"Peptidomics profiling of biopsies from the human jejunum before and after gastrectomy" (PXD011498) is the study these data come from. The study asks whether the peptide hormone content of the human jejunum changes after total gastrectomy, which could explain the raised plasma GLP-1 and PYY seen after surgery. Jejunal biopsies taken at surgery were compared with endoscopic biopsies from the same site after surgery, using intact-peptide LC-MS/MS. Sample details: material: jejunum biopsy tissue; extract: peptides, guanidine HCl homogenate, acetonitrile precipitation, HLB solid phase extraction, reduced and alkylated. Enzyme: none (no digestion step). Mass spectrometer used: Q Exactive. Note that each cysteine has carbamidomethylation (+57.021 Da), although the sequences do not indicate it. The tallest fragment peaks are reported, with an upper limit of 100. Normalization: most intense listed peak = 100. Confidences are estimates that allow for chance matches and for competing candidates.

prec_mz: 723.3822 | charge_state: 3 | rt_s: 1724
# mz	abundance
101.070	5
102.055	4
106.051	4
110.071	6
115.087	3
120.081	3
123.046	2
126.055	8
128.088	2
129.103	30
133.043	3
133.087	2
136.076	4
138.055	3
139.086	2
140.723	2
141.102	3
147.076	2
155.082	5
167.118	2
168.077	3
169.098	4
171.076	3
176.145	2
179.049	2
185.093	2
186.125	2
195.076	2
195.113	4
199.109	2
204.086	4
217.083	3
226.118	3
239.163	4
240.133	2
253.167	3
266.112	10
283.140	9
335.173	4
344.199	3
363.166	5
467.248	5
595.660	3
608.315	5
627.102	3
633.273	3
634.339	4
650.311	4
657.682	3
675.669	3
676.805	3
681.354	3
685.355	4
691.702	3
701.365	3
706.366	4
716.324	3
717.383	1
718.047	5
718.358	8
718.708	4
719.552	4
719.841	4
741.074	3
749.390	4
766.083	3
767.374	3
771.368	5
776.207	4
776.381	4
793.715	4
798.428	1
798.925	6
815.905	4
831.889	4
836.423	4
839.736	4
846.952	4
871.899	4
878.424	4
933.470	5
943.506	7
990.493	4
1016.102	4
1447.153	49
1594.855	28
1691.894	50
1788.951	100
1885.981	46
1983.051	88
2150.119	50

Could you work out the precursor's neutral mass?
That works out to 2167.125 Da: (m/z − 1.00728) × 3.

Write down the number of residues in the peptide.
Its length is 22 residues.

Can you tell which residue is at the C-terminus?
Glutamine (Q)

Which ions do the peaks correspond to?
y1 +Q	147.08
y8	836.42
y9^2 +P	467.25
y10 +G	990.49
y12^2 +PQ	608.32
y15^2 +PGK	749.39
y16 +P	1594.86
y17 +P	1691.89
y18 +P	1788.95
y19 +P	1885.98
y19^2	943.51
y20 +P	1983.05
b3 +QGP	283.14
y2-H2O	226.12
b2-H2O	168.08
b3-NH3	266.11
b4-NH3	363.17
b15-H2O^2	706.37
a1	101.07
parent-H2O^3	717.38
int(GP)	155.08
int(PP-CO)	167.12
int(GK)	186.13
int(PP)	195.11

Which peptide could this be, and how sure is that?
QGPPPPPPGKPQGPPPQGGRPQ
Confidence in the match: 99%
Also possible: nothing close

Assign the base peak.
The peak at m/z 1788.951 comes from y18, that is, the last 18 residues (PPPPGKPQGPPPQGGRPQ), charge 1+.